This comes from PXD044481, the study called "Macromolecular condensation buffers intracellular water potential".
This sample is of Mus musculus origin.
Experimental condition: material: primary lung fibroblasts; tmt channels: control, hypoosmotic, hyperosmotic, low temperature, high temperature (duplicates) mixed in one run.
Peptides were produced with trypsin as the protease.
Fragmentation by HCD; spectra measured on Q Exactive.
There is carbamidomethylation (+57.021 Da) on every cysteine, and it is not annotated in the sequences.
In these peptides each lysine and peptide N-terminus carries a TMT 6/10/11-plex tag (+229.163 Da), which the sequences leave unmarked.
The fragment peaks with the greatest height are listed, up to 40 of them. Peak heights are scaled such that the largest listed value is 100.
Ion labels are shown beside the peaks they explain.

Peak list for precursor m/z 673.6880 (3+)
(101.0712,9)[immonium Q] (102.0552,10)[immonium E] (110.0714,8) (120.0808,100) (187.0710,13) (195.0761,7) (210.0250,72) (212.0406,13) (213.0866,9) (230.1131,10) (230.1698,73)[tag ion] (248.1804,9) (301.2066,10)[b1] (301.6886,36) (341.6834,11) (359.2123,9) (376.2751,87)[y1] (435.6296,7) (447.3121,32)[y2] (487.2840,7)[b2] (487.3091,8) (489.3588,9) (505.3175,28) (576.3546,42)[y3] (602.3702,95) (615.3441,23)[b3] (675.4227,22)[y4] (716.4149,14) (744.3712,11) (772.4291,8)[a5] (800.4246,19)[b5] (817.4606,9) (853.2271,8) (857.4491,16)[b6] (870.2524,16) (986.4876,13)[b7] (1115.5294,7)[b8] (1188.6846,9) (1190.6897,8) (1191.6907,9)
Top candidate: AWQGQGEETQVEAK - 0.99
Calculated mass: 2018.0475 Da | Matched intensity: 42% | Bonds covered: 11 of 13 | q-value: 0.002 | Protein match: Adipocyte enhancer-binding protein 1 (Aebp1, Q640N1) | Observed mass: 2018.042 Da | Specificity: one end was not made by the enzyme